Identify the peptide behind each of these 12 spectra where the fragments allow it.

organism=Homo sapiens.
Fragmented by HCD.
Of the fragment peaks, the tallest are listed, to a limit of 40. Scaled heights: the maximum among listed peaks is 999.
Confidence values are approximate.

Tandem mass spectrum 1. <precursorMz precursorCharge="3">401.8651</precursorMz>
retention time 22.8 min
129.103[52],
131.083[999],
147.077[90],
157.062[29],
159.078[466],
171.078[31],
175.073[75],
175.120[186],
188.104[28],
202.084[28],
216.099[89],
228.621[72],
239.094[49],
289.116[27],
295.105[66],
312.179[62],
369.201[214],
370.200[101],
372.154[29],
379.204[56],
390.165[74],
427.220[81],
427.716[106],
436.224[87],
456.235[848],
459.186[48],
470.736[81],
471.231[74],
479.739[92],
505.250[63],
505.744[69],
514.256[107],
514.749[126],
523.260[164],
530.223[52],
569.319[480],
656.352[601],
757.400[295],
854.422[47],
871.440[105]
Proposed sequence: SASSNTSLSGHR 0.99
Marked peaks:
129.103[52] <n/a>,
131.083[999] <a2+>,
147.077[90] <int SS-CO>,
157.062[29] <int SS-H2O>,
159.078[466] <b2+>,
171.078[31] <n/a>,
175.073[75] <int SS>,
175.120[186] <y1+>,
188.104[28] <int NT-CO>,
202.084[28] <int SN>,
216.099[89] <int NT>,
228.621[72] <y4++>,
239.094[49] <n/a>,
289.116[27] <int SSN>,
295.105[66] <n/a>,
312.179[62] <y2+>,
369.201[214] <y3+>,
370.200[101] <y7-H2O++>,
372.154[29] <n/a>,
379.204[56] <y7++>,
390.165[74] <int SSNT>,
427.220[81] <y8-H2O++>,
427.716[106] <y8-NH3++>,
436.224[87] <y8++>,
456.235[848] <y4+>,
459.186[48] <n/a>,
470.736[81] <y9-H2O++>,
471.231[74] <y9-NH3++>,
479.739[92] <y9++>,
505.250[63] <n/a>,
505.744[69] <n/a>,
514.256[107] <y10-H2O++>,
514.749[126] <y10-NH3++>,
523.260[164] <y10++>,
530.223[52] <b6-H2O+>,
569.319[480] <y5+>,
656.352[601] <y6+>,
757.400[295] <y7+>,
854.422[47] <y8-NH3+>,
871.440[105] <y8+>

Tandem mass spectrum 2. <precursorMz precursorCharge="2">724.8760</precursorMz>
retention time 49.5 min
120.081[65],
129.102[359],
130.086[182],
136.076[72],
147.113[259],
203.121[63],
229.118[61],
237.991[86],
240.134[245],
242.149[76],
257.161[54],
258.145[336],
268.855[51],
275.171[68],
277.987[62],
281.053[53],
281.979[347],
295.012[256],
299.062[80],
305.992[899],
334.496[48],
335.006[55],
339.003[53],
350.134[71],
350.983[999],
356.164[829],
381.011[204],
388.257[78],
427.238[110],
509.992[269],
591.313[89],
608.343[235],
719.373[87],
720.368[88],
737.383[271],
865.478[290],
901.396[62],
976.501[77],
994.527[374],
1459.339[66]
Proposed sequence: [Gln->pyro-Glu]-QLMVEKEGYLQK 0.99
Marked peaks:
120.081[65] <n/a>,
129.102[359] <y1-H2O+>,
130.086[182] <y1-NH3+>,
136.076[72] <Y immonium>,
147.113[259] <y1+>,
203.121[63] <n/a>,
229.118[61] <int VE>,
237.991[86] <n/a>,
240.134[245] <n/a>,
242.149[76] <int LQ>,
257.161[54] <y2-H2O+>,
258.145[336] <y2-NH3+>,
268.855[51] <n/a>,
275.171[68] <y2+>,
277.987[62] <n/a>,
281.053[53] <n/a>,
281.979[347] <n/a>,
295.012[256] <n/a>,
299.062[80] <n/a>,
305.992[899] <n/a>,
334.496[48] <n/a>,
335.006[55] <n/a>,
339.003[53] <n/a>,
350.134[71] <int EGY>,
350.983[999] <n/a>,
356.164[829] <b3+>,
381.011[204] <n/a>,
388.257[78] <y3+>,
427.238[110] <n/a>,
509.992[269] <n/a>,
591.313[89] <y5-NH3+>,
608.343[235] <y5+>,
719.373[87] <y6-H2O+>,
720.368[88] <n/a>,
737.383[271] <y6+>,
865.478[290] <y7+>,
901.396[62] <n/a>,
976.501[77] <n/a>,
994.527[374] <y8+>,
1459.339[66] <n/a>

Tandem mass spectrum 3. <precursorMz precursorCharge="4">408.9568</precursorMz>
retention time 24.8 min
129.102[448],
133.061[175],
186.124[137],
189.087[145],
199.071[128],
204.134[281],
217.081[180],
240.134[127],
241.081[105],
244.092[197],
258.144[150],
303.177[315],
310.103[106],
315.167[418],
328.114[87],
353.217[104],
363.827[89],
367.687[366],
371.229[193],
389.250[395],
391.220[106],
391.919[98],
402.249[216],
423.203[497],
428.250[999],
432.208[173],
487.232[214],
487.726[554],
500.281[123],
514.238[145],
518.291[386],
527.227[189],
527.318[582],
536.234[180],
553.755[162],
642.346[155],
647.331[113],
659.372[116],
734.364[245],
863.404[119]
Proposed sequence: KELGVDQESEEGKGK 0.99
Marked peaks:
129.102[448] <y1-H2O+>,
133.061[175] <n/a>,
186.124[137] <y2-H2O+>,
189.087[145] <int ES-CO>,
199.071[128] <int ES-H2O>,
204.134[281] <y2+>,
217.081[180] <int ES>,
240.134[127] <b2-H2O+>,
241.081[105] <n/a>,
244.092[197] <int DQ>,
258.144[150] <b2+>,
303.177[315] <n/a>,
310.103[106] <n/a>,
315.167[418] <y6-H2O++>,
328.114[87] <n/a>,
353.217[104] <b3-H2O+>,
363.827[89] <n/a>,
367.687[366] <y7++>,
371.229[193] <b3+>,
389.250[395] <y4+>,
391.220[106] <n/a>,
391.919[98] <n/a>,
402.249[216] <n/a>,
423.203[497] <y8-H2O++>,
428.250[999] <b4+>,
432.208[173] <y8++>,
487.232[214] <y9-H2O++>,
487.726[554] <y9-NH3++>,
500.281[123] <y5-H2O+>,
514.238[145] <n/a>,
518.291[386] <y5+>,
527.227[189] <n/a>,
527.318[582] <b5+>,
536.234[180] <n/a>,
553.755[162] <y10++>,
642.346[155] <b6+>,
647.331[113] <y6+>,
659.372[116] <n/a>,
734.364[245] <y7+>,
863.404[119] <y8+>

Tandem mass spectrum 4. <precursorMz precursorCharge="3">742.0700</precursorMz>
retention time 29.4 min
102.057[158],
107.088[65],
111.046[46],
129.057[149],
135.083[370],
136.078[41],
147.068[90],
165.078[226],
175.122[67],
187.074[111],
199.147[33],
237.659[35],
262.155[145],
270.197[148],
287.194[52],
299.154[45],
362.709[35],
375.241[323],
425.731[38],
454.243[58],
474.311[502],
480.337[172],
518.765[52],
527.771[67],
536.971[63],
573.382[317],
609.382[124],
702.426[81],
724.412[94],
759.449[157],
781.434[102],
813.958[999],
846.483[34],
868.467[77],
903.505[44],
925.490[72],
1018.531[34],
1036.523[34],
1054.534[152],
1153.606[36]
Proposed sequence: [Carbamyl]-PESLKRIPIEDGSGEVVLSR 0.99
Marked peaks:
102.057[158] <E immonium>,
107.088[65] <n/a>,
111.046[46] <n/a>,
129.057[149] <n/a>,
135.083[370] <n/a>,
136.078[41] <n/a>,
147.068[90] <n/a>,
165.078[226] <n/a>,
175.122[67] <y1+>,
187.074[111] <int GE>,
199.147[33] <int VV>,
237.659[35] <y4++>,
262.155[145] <y2+>,
270.197[148] <int RI>,
287.194[52] <y5++>,
299.154[45] <n/a>,
362.709[35] <n/a>,
375.241[323] <y3+>,
425.731[38] <n/a>,
454.243[58] <n/a>,
474.311[502] <y4+>,
480.337[172] <int RIPI>,
518.765[52] <n/a>,
527.771[67] <n/a>,
536.971[63] <n/a>,
573.382[317] <y5+>,
609.382[124] <n/a>,
702.426[81] <y6+>,
724.412[94] <n/a>,
759.449[157] <y7+>,
781.434[102] <n/a>,
813.958[999] <y15++>,
846.483[34] <y8+>,
868.467[77] <n/a>,
903.505[44] <y9+>,
925.490[72] <n/a>,
1018.531[34] <y10+>,
1036.523[34] <n/a>,
1054.534[152] <n/a>,
1153.606[36] <n/a>

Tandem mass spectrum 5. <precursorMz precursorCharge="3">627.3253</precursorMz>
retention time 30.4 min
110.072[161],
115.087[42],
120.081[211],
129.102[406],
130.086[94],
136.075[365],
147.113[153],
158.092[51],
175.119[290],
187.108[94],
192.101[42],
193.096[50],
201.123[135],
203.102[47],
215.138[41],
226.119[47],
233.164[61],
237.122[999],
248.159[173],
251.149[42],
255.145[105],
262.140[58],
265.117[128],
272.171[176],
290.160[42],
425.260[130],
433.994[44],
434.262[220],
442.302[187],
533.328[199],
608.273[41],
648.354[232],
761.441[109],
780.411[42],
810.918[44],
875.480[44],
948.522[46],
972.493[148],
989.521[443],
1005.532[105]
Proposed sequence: NLAAEKTYNNLDVSVTK 0.99
Marked peaks:
110.072[161] <n/a>,
115.087[42] <n/a>,
120.081[211] <n/a>,
129.102[406] <y1-H2O+>,
130.086[94] <y1-NH3+>,
136.075[365] <Y immonium>,
147.113[153] <y1+>,
158.092[51] <n/a>,
175.119[290] <n/a>,
187.108[94] <n/a>,
192.101[42] <n/a>,
193.096[50] <n/a>,
201.123[135] <n/a>,
203.102[47] <n/a>,
215.138[41] <n/a>,
226.119[47] <n/a>,
233.164[61] <n/a>,
237.122[999] <n/a>,
248.159[173] <y2+>,
251.149[42] <n/a>,
255.145[105] <n/a>,
262.140[58] <n/a>,
265.117[128] <n/a>,
272.171[176] <n/a>,
290.160[42] <n/a>,
425.260[130] <n/a>,
433.994[44] <n/a>,
434.262[220] <y4+>,
442.302[187] <n/a>,
533.328[199] <y5+>,
608.273[41] <n/a>,
648.354[232] <y6+>,
761.441[109] <y7+>,
780.411[42] <n/a>,
810.918[44] <n/a>,
875.480[44] <y8+>,
948.522[46] <n/a>,
972.493[148] <y9-NH3+>,
989.521[443] <y9+>,
1005.532[105] <n/a>

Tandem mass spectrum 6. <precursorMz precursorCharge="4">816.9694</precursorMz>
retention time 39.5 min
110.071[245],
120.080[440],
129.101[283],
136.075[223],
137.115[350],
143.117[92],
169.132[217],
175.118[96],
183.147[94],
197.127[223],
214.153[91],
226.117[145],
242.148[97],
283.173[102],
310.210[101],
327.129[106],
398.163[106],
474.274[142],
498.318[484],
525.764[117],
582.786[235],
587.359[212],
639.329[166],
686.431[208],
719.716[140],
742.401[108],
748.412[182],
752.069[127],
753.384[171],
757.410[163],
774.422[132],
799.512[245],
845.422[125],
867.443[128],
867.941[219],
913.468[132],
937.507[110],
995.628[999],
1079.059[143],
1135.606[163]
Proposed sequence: IEASRNELHNLLDKPQLQGIPVLVLGNKR 0.90
Marked peaks:
110.071[245] <H immonium>,
120.080[440] <n/a>,
129.101[283] <n/a>,
136.075[223] <n/a>,
137.115[350] <n/a>,
143.117[92] <n/a>,
169.132[217] <int PV-CO>,
175.118[96] <y1+>,
183.147[94] <n/a>,
197.127[223] <int PV>,
214.153[91] <int QL-CO>,
226.117[145] <int PQ>,
242.148[97] <int QL>,
283.173[102] <n/a>,
310.210[101] <int IPV>,
327.129[106] <n/a>,
398.163[106] <n/a>,
474.274[142] <y4+>,
498.318[484] <y9++>,
525.764[117] <b9++>,
582.786[235] <b10++>,
587.359[212] <y5+>,
639.329[166] <b11++>,
686.431[208] <y6+>,
719.716[140] <b19+++>,
742.401[108] <n/a>,
748.412[182] <n/a>,
752.069[127] <n/a>,
753.384[171] <b13++>,
757.410[163] <b20+++>,
774.422[132] <n/a>,
799.512[245] <y7+>,
845.422[125] <n/a>,
867.443[128] <n/a>,
867.941[219] <n/a>,
913.468[132] <b8+>,
937.507[110] <n/a>,
995.628[999] <y9+>,
1079.059[143] <b19++>,
1135.606[163] <b20++>

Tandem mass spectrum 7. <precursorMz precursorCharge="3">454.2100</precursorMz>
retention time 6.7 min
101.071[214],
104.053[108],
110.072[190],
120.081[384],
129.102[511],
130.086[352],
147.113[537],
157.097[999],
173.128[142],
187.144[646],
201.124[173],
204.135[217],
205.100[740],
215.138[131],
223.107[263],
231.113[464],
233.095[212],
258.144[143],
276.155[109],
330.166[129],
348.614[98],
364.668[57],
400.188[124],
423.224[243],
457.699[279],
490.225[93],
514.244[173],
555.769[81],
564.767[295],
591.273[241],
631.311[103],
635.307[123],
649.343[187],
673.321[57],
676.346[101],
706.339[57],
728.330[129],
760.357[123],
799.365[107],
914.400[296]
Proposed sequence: TMTIDAHTNGN[Deamidated]GK 0.55; or TMTIDAHTN[Deamidated]GNGK 0.40
The peaks do not settle the modification site.
Marked peaks, assuming the first:
101.071[214] <n/a>,
104.053[108] <M immonium>,
110.072[190] <H immonium>,
120.081[384] <n/a>,
129.102[511] <y1-H2O+>,
130.086[352] <y1-NH3+>,
147.113[537] <y1+>,
157.097[999] <n/a>,
173.128[142] <n/a>,
187.144[646] <int TI-CO>,
201.124[173] <n/a>,
204.135[217] <y2+>,
205.100[740] <a2+>,
215.138[131] <int TI>,
223.107[263] <n/a>,
231.113[464] <n/a>,
233.095[212] <b2+>,
258.144[143] <n/a>,
276.155[109] <n/a>,
330.166[129] <int TID>,
348.614[98] <n/a>,
364.668[57] <y7++>,
400.188[124] <y8++>,
423.224[243] <n/a>,
457.699[279] <y9++>,
490.225[93] <y5+>,
514.244[173] <y10++>,
555.769[81] <n/a>,
564.767[295] <y11++>,
591.273[241] <y6+>,
631.311[103] <n/a>,
635.307[123] <n/a>,
649.343[187] <n/a>,
673.321[57] <n/a>,
676.346[101] <n/a>,
706.339[57] <n/a>,
728.330[129] <y7+>,
760.357[123] <n/a>,
799.365[107] <y8+>,
914.400[296] <y9+>

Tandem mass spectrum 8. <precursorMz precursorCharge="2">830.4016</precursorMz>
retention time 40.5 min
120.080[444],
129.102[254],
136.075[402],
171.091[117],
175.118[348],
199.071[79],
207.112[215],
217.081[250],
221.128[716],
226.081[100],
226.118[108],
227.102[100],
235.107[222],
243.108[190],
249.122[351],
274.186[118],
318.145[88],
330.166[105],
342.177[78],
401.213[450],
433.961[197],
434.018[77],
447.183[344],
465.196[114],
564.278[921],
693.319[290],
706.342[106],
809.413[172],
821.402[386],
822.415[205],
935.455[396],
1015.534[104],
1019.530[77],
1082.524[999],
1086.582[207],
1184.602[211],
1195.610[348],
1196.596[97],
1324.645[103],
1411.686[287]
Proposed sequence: TFSEIFNKEYPER 0.99
Marked peaks:
120.080[444] <F immonium>,
129.102[254] <n/a>,
136.075[402] <Y immonium>,
171.091[117] <n/a>,
175.118[348] <y1+>,
199.071[79] <int SE-H2O>,
207.112[215] <int FS-CO>,
217.081[250] <int SE>,
221.128[716] <a2+>,
226.081[100] <n/a>,
226.118[108] <n/a>,
227.102[100] <int PE>,
235.107[222] <int FS>,
243.108[190] <n/a>,
249.122[351] <b2+>,
274.186[118] <n/a>,
318.145[88] <b3-H2O+>,
330.166[105] <int SEI>,
342.177[78] <n/a>,
401.213[450] <y3+>,
433.961[197] <n/a>,
434.018[77] <n/a>,
447.183[344] <b4-H2O+>,
465.196[114] <b4+>,
564.278[921] <y4+>,
693.319[290] <y5+>,
706.342[106] <y11++>,
809.413[172] <n/a>,
821.402[386] <n/a>,
822.415[205] <n/a>,
935.455[396] <y7+>,
1015.534[104] <n/a>,
1019.530[77] <n/a>,
1082.524[999] <y8+>,
1086.582[207] <n/a>,
1184.602[211] <n/a>,
1195.610[348] <y9+>,
1196.596[97] <n/a>,
1324.645[103] <y10+>,
1411.686[287] <y11+>

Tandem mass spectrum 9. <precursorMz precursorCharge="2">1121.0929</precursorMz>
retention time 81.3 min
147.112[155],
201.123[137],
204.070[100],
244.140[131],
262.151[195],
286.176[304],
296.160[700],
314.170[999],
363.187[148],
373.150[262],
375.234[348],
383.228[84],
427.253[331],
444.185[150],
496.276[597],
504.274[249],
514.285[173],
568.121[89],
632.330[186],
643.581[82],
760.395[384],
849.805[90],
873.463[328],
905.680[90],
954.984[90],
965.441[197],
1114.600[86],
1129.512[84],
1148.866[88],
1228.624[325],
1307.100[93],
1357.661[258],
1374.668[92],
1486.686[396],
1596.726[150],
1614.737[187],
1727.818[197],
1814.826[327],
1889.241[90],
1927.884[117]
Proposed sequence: [Acetyl]-ASLLSLQEENQLLQQELSR 0.99
Marked peaks:
147.112[155] <n/a>,
201.123[137] <int SL>,
204.070[100] <n/a>,
244.140[131] <y2-H2O+>,
262.151[195] <y2+>,
286.176[304] <a3+>,
296.160[700] <b3-H2O+>,
314.170[999] <b3+>,
363.187[148] <n/a>,
373.150[262] <n/a>,
375.234[348] <y3+>,
383.228[84] <n/a>,
427.253[331] <b4+>,
444.185[150] <n/a>,
496.276[597] <b5-H2O+>,
504.274[249] <y4+>,
514.285[173] <b5+>,
568.121[89] <n/a>,
632.330[186] <y5+>,
643.581[82] <n/a>,
760.395[384] <y6+>,
849.805[90] <n/a>,
873.463[328] <y7+>,
905.680[90] <n/a>,
954.984[90] <n/a>,
965.441[197] <n/a>,
1114.600[86] <y9+>,
1129.512[84] <n/a>,
1148.866[88] <n/a>,
1228.624[325] <n/a>,
1307.100[93] <n/a>,
1357.661[258] <n/a>,
1374.668[92] <n/a>,
1486.686[396] <n/a>,
1596.726[150] <n/a>,
1614.737[187] <n/a>,
1727.818[197] <n/a>,
1814.826[327] <n/a>,
1889.241[90] <n/a>,
1927.884[117] <n/a>

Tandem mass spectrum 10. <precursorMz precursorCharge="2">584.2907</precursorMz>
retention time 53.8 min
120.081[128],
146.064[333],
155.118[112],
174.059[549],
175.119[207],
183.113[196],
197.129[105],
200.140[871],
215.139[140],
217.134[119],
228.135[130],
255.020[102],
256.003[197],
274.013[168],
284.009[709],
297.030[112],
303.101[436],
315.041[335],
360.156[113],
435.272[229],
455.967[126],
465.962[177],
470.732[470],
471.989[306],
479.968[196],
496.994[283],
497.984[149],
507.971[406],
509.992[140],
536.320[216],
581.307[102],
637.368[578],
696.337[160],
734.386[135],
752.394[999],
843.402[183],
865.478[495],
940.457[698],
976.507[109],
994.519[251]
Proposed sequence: [Acetyl]-MELDTTFLR 0.99
Marked peaks:
120.081[128] <F immonium>,
146.064[333] <a1+>,
155.118[112] <n/a>,
174.059[549] <b1+>,
175.119[207] <y1+>,
183.113[196] <n/a>,
197.129[105] <n/a>,
200.140[871] <n/a>,
215.139[140] <n/a>,
217.134[119] <n/a>,
228.135[130] <n/a>,
255.020[102] <n/a>,
256.003[197] <n/a>,
274.013[168] <n/a>,
284.009[709] <n/a>,
297.030[112] <n/a>,
303.101[436] <b2+>,
315.041[335] <n/a>,
360.156[113] <n/a>,
435.272[229] <y3+>,
455.967[126] <n/a>,
465.962[177] <n/a>,
470.732[470] <n/a>,
471.989[306] <n/a>,
479.968[196] <n/a>,
496.994[283] <n/a>,
497.984[149] <n/a>,
507.971[406] <n/a>,
509.992[140] <n/a>,
536.320[216] <y4+>,
581.307[102] <n/a>,
637.368[578] <y5+>,
696.337[160] <n/a>,
734.386[135] <y6-H2O+>,
752.394[999] <y6+>,
843.402[183] <n/a>,
865.478[495] <y7+>,
940.457[698] <n/a>,
976.507[109] <y8-H2O+>,
994.519[251] <y8+>

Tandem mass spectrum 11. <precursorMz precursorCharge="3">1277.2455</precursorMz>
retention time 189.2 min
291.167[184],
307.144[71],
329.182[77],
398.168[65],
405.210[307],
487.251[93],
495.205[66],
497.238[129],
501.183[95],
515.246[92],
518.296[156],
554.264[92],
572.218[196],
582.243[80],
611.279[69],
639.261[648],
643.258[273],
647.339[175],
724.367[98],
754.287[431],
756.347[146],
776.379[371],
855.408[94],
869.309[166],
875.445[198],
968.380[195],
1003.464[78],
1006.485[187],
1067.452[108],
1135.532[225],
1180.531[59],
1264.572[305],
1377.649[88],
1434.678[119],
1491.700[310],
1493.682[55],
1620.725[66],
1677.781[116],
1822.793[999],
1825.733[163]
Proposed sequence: [Acetyl]-DWALFTYEGNSNDIRVAGTGEGGLEEMVEELNSGK 0.90
Marked peaks:
291.167[184] <y3+>,
307.144[71] <n/a>,
329.182[77] <int VAGT>,
398.168[65] <n/a>,
405.210[307] <y4+>,
487.251[93] <n/a>,
495.205[66] <n/a>,
497.238[129] <n/a>,
501.183[95] <n/a>,
515.246[92] <n/a>,
518.296[156] <y5+>,
554.264[92] <n/a>,
572.218[196] <n/a>,
582.243[80] <n/a>,
611.279[69] <n/a>,
639.261[648] <n/a>,
643.258[273] <n/a>,
647.339[175] <y6+>,
724.367[98] <n/a>,
754.287[431] <n/a>,
756.347[146] <n/a>,
776.379[371] <y7+>,
855.408[94] <n/a>,
869.309[166] <n/a>,
875.445[198] <y8+>,
968.380[195] <n/a>,
1003.464[78] <y20++>,
1006.485[187] <y9+>,
1067.452[108] <n/a>,
1135.532[225] <y10+>,
1180.531[59] <n/a>,
1264.572[305] <y11+>,
1377.649[88] <y12+>,
1434.678[119] <y13+>,
1491.700[310] <y14+>,
1493.682[55] <n/a>,
1620.725[66] <y15+>,
1677.781[116] <y16+>,
1822.793[999] <n/a>,
1825.733[163] <n/a>

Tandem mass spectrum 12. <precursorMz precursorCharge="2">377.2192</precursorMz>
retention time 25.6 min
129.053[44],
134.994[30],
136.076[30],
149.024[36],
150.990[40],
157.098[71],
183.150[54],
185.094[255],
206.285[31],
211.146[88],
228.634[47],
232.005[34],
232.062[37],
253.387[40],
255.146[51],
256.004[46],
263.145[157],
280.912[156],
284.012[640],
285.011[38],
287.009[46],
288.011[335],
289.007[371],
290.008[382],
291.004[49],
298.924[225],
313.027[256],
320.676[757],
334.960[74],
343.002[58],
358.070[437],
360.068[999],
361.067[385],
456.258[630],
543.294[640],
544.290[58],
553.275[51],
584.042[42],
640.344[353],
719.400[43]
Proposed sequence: [Acetyl]-APSPALR 0.60
Marked peaks: none